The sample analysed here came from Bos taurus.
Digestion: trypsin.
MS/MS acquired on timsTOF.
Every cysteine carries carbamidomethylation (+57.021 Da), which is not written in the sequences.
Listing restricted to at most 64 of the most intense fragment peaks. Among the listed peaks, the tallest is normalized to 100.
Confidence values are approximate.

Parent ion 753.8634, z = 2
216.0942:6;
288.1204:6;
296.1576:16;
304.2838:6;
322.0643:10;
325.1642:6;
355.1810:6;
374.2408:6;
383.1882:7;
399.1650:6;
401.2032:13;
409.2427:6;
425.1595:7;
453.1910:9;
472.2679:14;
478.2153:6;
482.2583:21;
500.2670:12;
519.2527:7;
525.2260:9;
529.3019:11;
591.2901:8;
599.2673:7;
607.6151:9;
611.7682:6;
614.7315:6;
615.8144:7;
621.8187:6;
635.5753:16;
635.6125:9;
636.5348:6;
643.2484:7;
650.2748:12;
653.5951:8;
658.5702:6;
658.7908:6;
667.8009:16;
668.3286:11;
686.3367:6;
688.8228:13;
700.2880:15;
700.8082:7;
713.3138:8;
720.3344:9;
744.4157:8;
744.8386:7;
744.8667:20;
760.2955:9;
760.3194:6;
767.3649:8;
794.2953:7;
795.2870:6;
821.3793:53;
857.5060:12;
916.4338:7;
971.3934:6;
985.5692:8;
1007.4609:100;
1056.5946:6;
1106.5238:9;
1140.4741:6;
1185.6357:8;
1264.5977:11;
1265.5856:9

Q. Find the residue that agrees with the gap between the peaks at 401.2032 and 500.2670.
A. The step is 99.0638; valine (V) has residue mass 99.0684 and matches it.

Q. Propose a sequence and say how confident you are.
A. LEGTVWTEIDDTK [99%]

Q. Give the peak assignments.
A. 478.2153 is y4, 591.2901 is y5, 720.3344 is y6, 821.3793 is y7, 1007.4609 is y8, 1106.5238 is y9, 1264.5977 is y11, 401.2032 is b4, 500.2670 is b5, 686.3367 is b6, 916.4338 is b8, 383.1882 is b4-H2O, 482.2583 is b5-H2O, 668.3286 is b6-H2O, 744.8667 is precursor-H2O++

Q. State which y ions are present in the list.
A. y4, y5, y6, y7, y8, y9 and y11.

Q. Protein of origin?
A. Disheveled-associated activator of morphogenesis 1 (DAAM1, A0A3Q1MPI7), residues 659 to 671.

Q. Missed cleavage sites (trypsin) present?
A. No site was missed.